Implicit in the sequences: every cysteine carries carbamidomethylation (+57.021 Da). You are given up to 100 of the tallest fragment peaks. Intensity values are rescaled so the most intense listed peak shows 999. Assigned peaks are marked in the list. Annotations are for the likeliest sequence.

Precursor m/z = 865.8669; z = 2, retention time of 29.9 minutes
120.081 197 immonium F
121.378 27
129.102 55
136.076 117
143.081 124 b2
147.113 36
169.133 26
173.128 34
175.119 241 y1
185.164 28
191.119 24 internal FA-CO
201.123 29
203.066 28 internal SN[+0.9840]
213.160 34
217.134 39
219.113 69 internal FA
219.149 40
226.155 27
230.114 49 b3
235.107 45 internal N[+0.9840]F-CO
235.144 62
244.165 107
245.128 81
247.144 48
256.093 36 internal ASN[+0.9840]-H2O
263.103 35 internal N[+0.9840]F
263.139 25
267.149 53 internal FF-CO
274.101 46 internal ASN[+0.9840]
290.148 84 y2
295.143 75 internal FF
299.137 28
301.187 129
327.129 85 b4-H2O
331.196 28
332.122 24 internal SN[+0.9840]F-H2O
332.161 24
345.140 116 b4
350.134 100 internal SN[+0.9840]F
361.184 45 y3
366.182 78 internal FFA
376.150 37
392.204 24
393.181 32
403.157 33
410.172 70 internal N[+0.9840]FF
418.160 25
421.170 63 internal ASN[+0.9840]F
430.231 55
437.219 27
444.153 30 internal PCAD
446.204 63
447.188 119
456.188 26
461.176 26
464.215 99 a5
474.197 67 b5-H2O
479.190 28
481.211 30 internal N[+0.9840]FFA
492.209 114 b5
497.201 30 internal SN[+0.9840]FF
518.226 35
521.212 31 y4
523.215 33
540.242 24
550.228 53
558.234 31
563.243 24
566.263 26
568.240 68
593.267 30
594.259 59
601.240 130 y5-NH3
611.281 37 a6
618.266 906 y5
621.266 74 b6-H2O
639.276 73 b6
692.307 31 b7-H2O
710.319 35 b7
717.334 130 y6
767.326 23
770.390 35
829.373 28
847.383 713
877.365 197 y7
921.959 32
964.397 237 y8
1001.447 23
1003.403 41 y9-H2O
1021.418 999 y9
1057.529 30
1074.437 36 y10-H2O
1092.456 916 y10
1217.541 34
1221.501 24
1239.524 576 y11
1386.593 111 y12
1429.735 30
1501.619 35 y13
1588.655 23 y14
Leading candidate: AASN[+0.9840]FFAGSCVPCADR
Chance of being right: 99%
Could also be: none
PTMs: deamidation on N4
Elemental formula: C72H107N21O25S2
Monoisotopic mass: 1729.7188 Da
Precursor error: +0.2 ppm
Matched intensity: 70%
Bond coverage: 14 of 15
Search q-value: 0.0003
Stretches of unproven order: none

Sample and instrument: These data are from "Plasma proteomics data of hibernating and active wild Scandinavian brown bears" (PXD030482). The origin of the sample is Ursus arctos arctos. Plasma proteomics of wild subadult Scandinavian brown bears sampled during hibernation (winter) and in the active state (summer). Paired winter and summer samples from the same bears allow identification of proteins linked to hibernation physiology. Sample conditions: material: blood plasma (EDTA); extract: 50K MWCO filter permeate. Cleaved with trypsin. These are HCD spectra acquired on Q Exactive HF.